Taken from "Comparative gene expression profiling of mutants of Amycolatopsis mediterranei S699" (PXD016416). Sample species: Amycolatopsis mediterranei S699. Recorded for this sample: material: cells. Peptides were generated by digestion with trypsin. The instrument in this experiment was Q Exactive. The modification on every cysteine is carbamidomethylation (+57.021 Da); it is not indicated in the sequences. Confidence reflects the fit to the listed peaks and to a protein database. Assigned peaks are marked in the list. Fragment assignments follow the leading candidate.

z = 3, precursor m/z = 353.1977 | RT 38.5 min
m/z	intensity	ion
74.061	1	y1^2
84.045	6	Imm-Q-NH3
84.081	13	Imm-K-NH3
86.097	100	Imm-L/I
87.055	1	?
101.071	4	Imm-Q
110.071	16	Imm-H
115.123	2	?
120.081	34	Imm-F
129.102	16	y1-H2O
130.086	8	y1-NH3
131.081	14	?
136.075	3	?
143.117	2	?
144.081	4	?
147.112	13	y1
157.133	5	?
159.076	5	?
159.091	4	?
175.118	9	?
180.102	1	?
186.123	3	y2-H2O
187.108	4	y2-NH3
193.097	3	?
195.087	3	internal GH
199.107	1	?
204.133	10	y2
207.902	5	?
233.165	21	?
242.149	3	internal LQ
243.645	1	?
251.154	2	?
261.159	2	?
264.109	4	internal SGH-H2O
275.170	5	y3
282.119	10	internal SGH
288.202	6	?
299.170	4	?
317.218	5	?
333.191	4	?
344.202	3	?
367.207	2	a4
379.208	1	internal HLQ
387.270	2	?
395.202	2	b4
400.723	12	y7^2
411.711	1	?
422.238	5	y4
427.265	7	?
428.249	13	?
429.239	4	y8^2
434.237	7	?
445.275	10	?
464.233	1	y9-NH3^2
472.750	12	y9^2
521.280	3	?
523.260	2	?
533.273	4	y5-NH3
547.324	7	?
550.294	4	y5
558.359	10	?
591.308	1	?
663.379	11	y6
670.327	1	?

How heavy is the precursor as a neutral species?
It comes to 1056.571 Da, via (m/z − 1.00728) × 3.

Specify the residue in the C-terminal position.
Lysine (K)

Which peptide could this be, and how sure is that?
ISGHLQFAGK
Reliability: firm
Not ruled out: none found